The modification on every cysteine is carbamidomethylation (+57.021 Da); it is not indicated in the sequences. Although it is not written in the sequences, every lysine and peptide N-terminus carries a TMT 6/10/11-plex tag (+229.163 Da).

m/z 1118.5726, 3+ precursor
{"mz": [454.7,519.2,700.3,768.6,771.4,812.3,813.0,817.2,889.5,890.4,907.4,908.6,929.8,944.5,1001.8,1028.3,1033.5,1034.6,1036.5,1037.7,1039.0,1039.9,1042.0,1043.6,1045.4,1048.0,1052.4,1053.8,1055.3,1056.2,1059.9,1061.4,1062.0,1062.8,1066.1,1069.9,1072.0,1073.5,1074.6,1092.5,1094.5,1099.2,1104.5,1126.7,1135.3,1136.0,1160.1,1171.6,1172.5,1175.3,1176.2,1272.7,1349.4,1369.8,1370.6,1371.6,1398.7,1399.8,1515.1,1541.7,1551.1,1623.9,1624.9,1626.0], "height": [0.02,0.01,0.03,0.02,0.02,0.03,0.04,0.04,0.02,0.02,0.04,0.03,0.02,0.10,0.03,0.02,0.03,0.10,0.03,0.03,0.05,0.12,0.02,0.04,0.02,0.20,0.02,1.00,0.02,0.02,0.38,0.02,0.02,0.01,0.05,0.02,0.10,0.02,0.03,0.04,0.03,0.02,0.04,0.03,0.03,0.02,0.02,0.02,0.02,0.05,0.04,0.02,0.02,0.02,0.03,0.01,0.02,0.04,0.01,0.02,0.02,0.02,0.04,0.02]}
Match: AATAARPPAPPPAPQPPS[Phospho]PTPS[Phospho]PPRPTLAR
Match probability: 0.70
Alternatives: AATAARPPAPPPAPQPPSPT[Phospho]PS[Phospho]PPRPTLAR - 0.15; AATAARPPAPPPAPQPPS[Phospho]PT[Phospho]PSPPRPTLAR - 0.10
The fragments leave the site open.
Protein's organism: Homo sapiens
Peak identities for the leading candidate: 1053.8 [y19-H2O²⁺ or y19-NH3²⁺], 944.5 [b18-H3PO4²⁺], 1175.3 [b22-H3PO4²⁺], 907.4 [y8], 812.3 [b15²⁺], 1036.5 [b9], 1074.6 [y9], 1623.9 [b15], 771.4 [b6], 1369.8 [y12], 890.4 [y8-NH3]

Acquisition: Sample source (organism): Homo sapiens. Sample details: strain: HEK293T; material: cells; extract: phosphopeptide enrichment (Fe-NTA); fraction: 6. Digestion: trypsin. Which instrument and fragmentation? Orbitrap Fusion Lumos and CID. Expect fragment mass errors of up to 0.5 m/z.